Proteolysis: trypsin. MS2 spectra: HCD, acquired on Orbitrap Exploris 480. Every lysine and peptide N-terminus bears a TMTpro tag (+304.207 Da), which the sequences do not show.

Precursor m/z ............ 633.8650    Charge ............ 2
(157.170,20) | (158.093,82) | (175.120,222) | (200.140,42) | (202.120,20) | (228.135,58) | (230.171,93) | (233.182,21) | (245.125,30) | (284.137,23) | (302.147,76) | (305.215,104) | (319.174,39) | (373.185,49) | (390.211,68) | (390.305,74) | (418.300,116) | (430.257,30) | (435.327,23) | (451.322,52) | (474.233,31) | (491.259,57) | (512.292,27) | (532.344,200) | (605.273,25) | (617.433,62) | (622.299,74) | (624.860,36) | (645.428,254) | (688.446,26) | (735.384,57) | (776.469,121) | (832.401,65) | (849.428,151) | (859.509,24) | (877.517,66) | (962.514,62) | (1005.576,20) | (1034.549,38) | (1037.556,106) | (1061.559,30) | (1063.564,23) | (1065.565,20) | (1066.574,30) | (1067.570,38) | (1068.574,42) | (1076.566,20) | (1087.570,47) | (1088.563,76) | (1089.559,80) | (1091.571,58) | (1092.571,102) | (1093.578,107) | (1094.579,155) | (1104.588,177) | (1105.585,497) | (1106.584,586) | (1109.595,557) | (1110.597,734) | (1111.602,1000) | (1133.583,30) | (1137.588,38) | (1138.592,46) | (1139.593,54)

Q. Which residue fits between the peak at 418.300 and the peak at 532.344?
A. A difference of 114.044 is observed; it matches asparagine (N), residue mass 114.043.

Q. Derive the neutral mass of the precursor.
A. (m/z − 1.00728) × 2 = 1265.715 Da.

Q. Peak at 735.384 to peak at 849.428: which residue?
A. Spacing 114.044 -> asparagine (N), residue mass 114.043.

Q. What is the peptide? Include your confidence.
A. LNIMTAGSR (99%)

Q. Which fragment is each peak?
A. {"y1-NH3": 158.093, "y1": 175.120, "y2-NH3": 245.125, "y3-NH3": 302.147, "tag ion": 305.215, "y3": 319.174, "y4-NH3": 373.185, "y4": 390.211, "a1": 390.305, "b1": 418.300, "y5-NH3": 474.233, "y5": 491.259, "b2": 532.344, "y6-NH3": 605.273, "a3": 617.433, "y6": 622.299, "prec-H2O 2+": 624.860, "b3": 645.428, "y7": 735.384, "b4": 776.469, "y8-NH3": 832.401, "y8": 849.428, "b5-H2O": 859.509, "b5": 877.517, "b7": 1005.576}

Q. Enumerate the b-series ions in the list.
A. b1, b2, b3, b4, b5 and b7.

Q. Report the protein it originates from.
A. Catalase (Cat, P24270), residues 39 to 47.